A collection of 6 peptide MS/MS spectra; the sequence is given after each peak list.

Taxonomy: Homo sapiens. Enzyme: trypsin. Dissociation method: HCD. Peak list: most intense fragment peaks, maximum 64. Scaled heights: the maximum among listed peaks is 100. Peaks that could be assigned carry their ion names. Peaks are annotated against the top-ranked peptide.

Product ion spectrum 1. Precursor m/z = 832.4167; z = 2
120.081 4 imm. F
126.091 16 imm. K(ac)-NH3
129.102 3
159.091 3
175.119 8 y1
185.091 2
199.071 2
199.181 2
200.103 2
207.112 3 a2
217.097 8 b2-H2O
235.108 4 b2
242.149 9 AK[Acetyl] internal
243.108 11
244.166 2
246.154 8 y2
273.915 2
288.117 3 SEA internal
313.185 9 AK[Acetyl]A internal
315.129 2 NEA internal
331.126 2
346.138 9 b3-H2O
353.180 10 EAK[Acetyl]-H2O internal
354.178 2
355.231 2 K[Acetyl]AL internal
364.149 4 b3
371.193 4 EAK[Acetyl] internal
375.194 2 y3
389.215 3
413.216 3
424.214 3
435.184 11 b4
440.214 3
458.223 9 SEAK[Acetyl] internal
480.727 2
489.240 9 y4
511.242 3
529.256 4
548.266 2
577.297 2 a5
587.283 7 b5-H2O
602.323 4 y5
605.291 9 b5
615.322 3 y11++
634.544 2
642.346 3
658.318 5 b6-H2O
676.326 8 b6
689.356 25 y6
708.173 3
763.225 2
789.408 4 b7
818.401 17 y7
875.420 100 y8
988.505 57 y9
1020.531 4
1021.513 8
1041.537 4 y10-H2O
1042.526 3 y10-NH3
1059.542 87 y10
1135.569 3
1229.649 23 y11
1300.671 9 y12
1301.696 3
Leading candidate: FSEAK[Acetyl]ALGESINEAR - confident
Chemical formula: C71H114N20O26
Calculated mass: 1662.8213 Da
Precursor error: -1.5 ppm
From protein: Kinesin-like protein KIF6 (KIF6, Q6ZMV9)
Residues: 586-600
Organism: Homo sapiens
Observed mass: 1662.819 Da

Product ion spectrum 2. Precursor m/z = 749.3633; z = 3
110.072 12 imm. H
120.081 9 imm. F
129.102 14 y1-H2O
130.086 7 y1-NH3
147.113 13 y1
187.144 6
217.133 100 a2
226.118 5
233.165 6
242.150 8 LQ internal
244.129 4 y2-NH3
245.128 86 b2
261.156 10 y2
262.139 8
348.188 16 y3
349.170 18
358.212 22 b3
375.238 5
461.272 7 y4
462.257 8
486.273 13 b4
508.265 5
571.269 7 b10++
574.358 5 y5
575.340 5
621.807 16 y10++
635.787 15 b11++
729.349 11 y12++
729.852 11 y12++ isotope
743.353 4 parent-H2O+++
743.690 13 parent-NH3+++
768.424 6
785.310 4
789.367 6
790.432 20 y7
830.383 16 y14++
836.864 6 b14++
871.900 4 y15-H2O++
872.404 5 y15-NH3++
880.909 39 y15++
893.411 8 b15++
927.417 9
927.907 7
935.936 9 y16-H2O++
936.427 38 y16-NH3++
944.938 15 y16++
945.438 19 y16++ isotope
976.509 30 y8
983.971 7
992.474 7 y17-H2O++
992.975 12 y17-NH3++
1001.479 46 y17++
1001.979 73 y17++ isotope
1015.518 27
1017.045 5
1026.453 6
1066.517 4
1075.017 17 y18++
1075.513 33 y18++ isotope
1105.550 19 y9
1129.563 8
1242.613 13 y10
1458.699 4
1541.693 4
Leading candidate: PFLQTSDSQHEWSQ[Deamidated]LLSNK - probable / PFLQTSDSQHEWSQLLSN[Deamidated]K - unlikely
These differ only in where the modification sits.
Chemical formula: C99H148N26O34
Calculated mass: 2245.0651 Da
Precursor error: +1.3 ppm
From protein: Kinesin-like protein KIF6 (KIF6, Q6ZMV9)
Residues: 708-726
Organism: Homo sapiens
Observed mass: 2245.068 Da

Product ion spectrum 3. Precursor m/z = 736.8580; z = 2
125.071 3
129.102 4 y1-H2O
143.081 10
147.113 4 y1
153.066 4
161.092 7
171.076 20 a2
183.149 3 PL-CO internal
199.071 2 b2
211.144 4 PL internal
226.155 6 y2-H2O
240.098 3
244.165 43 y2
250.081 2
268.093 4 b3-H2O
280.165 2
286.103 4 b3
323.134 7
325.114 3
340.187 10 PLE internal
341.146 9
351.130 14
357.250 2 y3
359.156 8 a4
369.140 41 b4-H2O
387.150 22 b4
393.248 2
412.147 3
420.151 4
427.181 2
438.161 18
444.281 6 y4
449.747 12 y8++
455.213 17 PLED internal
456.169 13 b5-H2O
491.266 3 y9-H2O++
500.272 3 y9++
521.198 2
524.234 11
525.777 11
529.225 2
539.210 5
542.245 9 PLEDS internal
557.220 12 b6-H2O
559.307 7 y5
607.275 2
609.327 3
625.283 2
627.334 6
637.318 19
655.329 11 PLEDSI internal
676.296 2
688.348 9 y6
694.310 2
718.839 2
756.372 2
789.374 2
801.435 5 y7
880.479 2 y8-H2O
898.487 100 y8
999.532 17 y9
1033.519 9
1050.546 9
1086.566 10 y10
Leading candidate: [Gln->pyro-Glu]-QSSTSTPLEDSIPK - confident
Chemical formula: C62H101N15O26
Calculated mass: 1471.7042 Da
Precursor error: -1.9 ppm
From protein: Kinesin-like protein KIF6 (KIF6, Q6ZMV9)
Residues: 764-777
Organism: Homo sapiens
Observed mass: 1471.701 Da

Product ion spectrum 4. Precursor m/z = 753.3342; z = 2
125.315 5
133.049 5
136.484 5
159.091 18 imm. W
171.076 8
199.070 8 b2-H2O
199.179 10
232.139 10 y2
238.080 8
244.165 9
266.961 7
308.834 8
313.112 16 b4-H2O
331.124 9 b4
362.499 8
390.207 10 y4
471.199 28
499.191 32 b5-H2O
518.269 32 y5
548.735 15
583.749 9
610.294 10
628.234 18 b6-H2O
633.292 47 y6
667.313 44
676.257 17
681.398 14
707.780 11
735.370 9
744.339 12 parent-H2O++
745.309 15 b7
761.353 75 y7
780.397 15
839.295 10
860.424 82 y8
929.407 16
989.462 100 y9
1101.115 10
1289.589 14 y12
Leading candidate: [Acetyl]-SSGGWEVQDQGTGR - confident
Chemical formula: C61H92N20O25
Calculated mass: 1504.6542 Da
Precursor error: -0.3 ppm
From protein: Kinesin-like protein KIF6 (KIF6, Q6ZMV9)
Residues: 727-740
Organism: Homo sapiens
Observed mass: 1504.654 Da

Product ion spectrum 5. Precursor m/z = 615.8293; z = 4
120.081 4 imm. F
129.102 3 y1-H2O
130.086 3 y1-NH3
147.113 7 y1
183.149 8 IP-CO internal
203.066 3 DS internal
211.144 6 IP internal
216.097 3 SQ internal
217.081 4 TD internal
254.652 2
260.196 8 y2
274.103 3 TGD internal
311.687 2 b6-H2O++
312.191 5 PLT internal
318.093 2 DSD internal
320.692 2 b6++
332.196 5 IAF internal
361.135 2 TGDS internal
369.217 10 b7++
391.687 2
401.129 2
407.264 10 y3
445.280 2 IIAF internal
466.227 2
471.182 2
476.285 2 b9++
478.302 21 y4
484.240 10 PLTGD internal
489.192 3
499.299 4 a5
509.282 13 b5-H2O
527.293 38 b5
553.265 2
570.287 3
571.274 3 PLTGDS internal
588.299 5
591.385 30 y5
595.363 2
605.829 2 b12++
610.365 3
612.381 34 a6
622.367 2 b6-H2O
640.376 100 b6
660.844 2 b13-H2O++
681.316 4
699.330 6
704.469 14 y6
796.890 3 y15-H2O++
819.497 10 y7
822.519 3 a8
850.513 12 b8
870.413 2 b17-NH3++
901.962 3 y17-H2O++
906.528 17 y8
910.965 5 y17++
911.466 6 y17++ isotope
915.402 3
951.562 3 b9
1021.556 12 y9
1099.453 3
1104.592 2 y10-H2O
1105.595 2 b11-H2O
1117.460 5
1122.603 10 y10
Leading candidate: RPVSSIPLTGDSQTDSDIIAFIK - confident
Chemical formula: C108H178N28O37
Calculated mass: 2459.2908 Da
Precursor error: -1.1 ppm
From protein: Kinesin-like protein KIF6 (KIF6, Q6ZMV9)
Residues: 778-800
Organism: Homo sapiens
Observed mass: 2459.288 Da

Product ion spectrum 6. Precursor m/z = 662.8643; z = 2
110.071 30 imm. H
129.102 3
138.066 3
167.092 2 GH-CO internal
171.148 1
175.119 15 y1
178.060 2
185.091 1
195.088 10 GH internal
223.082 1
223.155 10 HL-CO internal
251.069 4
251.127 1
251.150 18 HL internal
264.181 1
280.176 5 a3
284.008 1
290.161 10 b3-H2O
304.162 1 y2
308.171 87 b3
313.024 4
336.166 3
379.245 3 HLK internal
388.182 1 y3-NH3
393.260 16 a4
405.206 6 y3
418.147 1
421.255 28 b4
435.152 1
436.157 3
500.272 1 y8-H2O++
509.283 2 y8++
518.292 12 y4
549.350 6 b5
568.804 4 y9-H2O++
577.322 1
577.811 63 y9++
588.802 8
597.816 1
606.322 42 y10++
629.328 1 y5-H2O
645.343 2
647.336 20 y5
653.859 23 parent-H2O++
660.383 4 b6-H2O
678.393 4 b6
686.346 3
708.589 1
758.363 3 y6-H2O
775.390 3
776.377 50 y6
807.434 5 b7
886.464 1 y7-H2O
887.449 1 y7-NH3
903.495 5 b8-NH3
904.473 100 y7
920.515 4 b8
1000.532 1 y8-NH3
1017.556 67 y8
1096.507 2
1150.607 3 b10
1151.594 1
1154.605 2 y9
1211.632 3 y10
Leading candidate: IGHLKEEITQ[Deamidated]R - confident
Chemical formula: C57H97N17O19
Calculated mass: 1323.7147 Da
Precursor error: -0.5 ppm
From protein: Kinesin-like protein KIF6 (KIF6, Q6ZMV9)
Residues: 603-613
Organism: Homo sapiens
Observed mass: 1323.714 Da